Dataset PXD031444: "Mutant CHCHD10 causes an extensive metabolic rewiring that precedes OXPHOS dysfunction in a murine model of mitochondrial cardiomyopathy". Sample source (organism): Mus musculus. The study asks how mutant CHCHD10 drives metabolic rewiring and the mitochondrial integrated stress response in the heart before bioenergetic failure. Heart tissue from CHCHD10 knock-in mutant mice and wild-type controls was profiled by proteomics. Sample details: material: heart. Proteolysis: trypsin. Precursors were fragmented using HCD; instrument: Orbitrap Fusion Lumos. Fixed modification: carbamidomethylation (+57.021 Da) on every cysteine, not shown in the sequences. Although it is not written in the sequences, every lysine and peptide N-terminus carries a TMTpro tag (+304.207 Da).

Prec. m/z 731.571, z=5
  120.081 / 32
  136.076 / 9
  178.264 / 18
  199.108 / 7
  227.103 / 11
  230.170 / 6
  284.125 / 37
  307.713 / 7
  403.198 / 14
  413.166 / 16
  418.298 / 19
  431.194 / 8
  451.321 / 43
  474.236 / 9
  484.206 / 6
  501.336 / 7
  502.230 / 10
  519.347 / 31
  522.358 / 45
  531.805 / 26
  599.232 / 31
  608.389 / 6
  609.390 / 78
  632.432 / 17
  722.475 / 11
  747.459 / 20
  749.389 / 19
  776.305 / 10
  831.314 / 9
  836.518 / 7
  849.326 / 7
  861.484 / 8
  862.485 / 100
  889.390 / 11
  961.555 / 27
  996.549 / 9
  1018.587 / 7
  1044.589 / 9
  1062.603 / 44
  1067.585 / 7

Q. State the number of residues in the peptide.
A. Its length is 28 residues.

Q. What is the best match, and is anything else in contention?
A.
1) LTIDDVTPADEADYSFVPEGFACNLSAK - very strong

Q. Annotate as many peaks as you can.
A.
120.081 → Imm-F
136.076 → Imm-Y
199.108 → internal-TP
227.103 → internal-PE
284.125 → internal-PAD
413.166 → internal-PADE
418.298 → b1
431.194 → internal-PEGF
451.321 → y1
484.206 → internal-PADEA
501.336 → b2-H2O
502.230 → internal-PEGFA
519.347 → b2
522.358 → y2
599.232 → internal-PADEAD
609.390 → y3
632.432 → b3
722.475 → y4
747.459 → b4
749.389 → y11++
836.518 → y5
862.485 → b5
961.555 → b6
996.549 → y6
1044.589 → b7-H2O
1062.603 → b7
1067.585 → y7

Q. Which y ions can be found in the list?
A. y1, y2, y3, y4, y5, y6, y7 and y11.